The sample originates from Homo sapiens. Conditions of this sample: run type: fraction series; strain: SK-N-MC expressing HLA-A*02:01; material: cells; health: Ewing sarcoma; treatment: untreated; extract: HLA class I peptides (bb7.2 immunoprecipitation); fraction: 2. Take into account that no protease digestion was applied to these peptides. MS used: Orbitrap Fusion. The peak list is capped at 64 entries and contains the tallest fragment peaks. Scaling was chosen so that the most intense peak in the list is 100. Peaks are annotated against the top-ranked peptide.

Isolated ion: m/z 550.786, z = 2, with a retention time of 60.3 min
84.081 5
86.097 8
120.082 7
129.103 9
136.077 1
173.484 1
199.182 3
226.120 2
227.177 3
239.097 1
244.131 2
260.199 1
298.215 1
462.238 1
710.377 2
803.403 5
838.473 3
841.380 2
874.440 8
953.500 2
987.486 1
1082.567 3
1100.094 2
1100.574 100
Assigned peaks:
mz,ion
260.199,y2 +KL
710.377,y6
838.473,y7 +K
953.500,y8 +D
462.238,b4
841.380,b7 +TYD
1100.574,parent
84.081,imm(K-17)
86.097,imm(L/I)
120.082,imm(F)
136.077,imm(Y)
Rank 1: FDKATYDKL
Match confidence: very high
Could also be: none close
Modifications: none
Matched intensity: 76%
Cleavages seen: 5 of 8
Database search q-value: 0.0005
Source protein: Small ribosomal subunit protein eS25 (RPS25, P62851)
Taxon: Homo sapiens
Residues whose order the peaks leave open: T5-D7, K8-L9